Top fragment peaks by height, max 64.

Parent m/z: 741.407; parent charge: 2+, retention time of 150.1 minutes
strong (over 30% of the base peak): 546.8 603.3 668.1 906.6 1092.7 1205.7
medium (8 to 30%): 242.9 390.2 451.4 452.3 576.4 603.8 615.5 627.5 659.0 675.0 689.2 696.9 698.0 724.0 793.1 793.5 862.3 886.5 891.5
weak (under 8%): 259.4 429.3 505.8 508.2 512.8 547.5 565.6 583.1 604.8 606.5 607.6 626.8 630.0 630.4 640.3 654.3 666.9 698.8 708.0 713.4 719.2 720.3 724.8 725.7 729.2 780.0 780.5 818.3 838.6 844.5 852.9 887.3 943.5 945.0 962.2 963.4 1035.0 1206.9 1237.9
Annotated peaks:
y3 +LEE: 390.2
y5 +GE: 576.4
y6 +L: 689.2
b1 +(+304.21)-F: 452.3
b4 +VEL: 793.5
b5 +L: 906.6
b7 +GE: 1092.7
b8 +L: 1205.7
Peptide: (+304.21)-FVELLGELEE (confidence 99%)
Modifications: a TMTpro tag on the N-terminus
Theoretical neutral mass: 1480.7986 Da
Backbone bonds with an ion: 5 of 9
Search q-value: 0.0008
Protein: Phosphoserine phosphatase (Psph, Q99LS3)
Location: 216-225
Species: Mus musculus
Measured neutral mass: 1480.799 Da
Specificity: one end was not made by the enzyme
Residues the ladder does not order: V2-L4, G6-E7

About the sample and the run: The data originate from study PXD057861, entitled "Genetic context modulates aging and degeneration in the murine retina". The origin of the sample is Mus musculus. Sample conditions: material: retina; mixed conditions: nine mouse strains at 4, 12 and 18 months, both sexes, plus pooled carrier channel. The protein sample was treated with trypsin for digestion. Spectra were acquired by CID fragmentation; the instrument was Orbitrap Eclipse. Fragment masses are of low resolution, good to about 0.5 m/z.